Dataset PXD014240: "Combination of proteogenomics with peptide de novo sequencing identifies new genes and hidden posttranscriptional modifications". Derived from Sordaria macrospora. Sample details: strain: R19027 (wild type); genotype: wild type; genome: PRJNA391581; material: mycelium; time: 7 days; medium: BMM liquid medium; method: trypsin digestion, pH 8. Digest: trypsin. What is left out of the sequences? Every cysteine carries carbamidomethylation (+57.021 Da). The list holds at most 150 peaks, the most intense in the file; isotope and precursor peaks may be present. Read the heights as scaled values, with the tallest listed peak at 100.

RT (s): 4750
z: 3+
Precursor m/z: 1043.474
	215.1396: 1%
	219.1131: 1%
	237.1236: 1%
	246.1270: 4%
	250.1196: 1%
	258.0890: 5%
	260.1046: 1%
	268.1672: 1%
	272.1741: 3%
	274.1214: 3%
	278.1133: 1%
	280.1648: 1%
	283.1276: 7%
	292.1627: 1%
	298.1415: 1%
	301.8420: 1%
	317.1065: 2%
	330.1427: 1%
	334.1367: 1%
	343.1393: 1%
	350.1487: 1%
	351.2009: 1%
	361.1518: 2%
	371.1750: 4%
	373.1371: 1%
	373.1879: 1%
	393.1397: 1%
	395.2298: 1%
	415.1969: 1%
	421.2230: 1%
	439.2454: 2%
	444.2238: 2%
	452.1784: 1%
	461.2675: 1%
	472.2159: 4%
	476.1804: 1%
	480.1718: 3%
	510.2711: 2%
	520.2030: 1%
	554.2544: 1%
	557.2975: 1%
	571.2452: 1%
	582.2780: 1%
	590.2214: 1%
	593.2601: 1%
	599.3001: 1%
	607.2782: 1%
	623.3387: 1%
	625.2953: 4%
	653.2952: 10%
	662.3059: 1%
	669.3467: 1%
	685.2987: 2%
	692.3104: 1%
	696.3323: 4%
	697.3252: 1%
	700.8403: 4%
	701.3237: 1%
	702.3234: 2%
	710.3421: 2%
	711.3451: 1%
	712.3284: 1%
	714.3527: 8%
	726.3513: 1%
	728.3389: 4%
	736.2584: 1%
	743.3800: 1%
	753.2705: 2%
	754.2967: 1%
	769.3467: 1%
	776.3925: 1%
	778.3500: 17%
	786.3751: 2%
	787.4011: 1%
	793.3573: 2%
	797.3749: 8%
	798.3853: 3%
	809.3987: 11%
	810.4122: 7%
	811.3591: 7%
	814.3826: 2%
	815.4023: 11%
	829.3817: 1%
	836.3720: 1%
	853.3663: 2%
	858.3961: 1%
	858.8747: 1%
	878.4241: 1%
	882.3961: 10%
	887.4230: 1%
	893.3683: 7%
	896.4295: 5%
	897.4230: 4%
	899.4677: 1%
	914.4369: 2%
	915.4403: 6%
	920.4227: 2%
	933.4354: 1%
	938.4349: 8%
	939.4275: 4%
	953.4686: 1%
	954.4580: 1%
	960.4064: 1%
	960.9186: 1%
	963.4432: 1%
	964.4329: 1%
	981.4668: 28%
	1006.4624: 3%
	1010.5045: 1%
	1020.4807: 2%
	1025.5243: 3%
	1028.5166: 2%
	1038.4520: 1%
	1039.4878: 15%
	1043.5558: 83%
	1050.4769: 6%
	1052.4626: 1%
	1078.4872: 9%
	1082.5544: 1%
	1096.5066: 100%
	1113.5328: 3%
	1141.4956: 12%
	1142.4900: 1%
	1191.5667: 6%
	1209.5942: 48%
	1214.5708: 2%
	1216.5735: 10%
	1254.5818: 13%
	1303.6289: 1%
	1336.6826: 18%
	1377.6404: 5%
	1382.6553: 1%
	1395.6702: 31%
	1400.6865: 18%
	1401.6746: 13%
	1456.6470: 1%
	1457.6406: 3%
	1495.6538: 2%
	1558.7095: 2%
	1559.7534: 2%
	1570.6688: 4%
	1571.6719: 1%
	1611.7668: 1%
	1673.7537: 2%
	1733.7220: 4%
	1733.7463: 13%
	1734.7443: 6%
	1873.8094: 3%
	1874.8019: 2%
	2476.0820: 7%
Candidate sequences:
- KYFADADAVCISDNYWLGTERPCLTY [confident]
Molecular formula: C140H202N34O44S2
Cleavages seen: 19 of 25
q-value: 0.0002
Organism: Sordaria macrospora
Observed mass: 3127.400 Da
Order taken from the database: K1-Y2, F3-A4, S12-D13, P22-L24, T25-Y26
Labelled peaks: int LT at 215.1396 | int FA at 219.1131 | int CI-CO at 246.1270 | int NY-CO at 250.1196 | int PC at 258.0890 | int VC at 260.1046 | int CI at 274.1214 | int NY at 278.1133 | y2 at 283.1276 | b2 at 292.1627 | int SDN at 317.1065 | int FAD at 334.1367 | int YW at 350.1487 | int CIS at 361.1518 | int PCL at 371.1750 | int ADAD at 373.1371 | int VCI at 373.1879 | int DNY at 393.1397 | b3-H2O at 421.2230 | int AVCI at 444.2238 | int CISD at 476.1804 | int SDNY at 480.1718 | b4 at 510.2711 | b10(2+) at 571.2452 | b5-H2O at 607.2782 | b5 at 625.2953 | y5 at 653.2952 | b12-H2O(2+) at 662.3059 | b6 at 696.3323 | b7-H2O at 793.3573 | y6 at 809.3987 | b7 at 811.3591 | b8 at 882.3961 | y7-H2O at 920.4227 | y7 at 938.4349 | a9 at 953.4686 | b16(2+) at 960.4064 | b9-H2O at 963.4432 | b9-NH3 at 964.4329 | b9 at 981.4668 | y8 at 1039.4878 | y9-H2O at 1078.4872 | y9 at 1096.5066 | b10 at 1141.4956 | b10 M+1 at 1142.4900 | y10-H2O at 1191.5667 | y10 at 1209.5942 | b11 at 1254.5818 | y11 at 1395.6702 | b13 at 1456.6470 | b14 at 1570.6688 | b14 M+1 at 1571.6719 | b15 at 1733.7463 | b15 M+1 at 1734.7443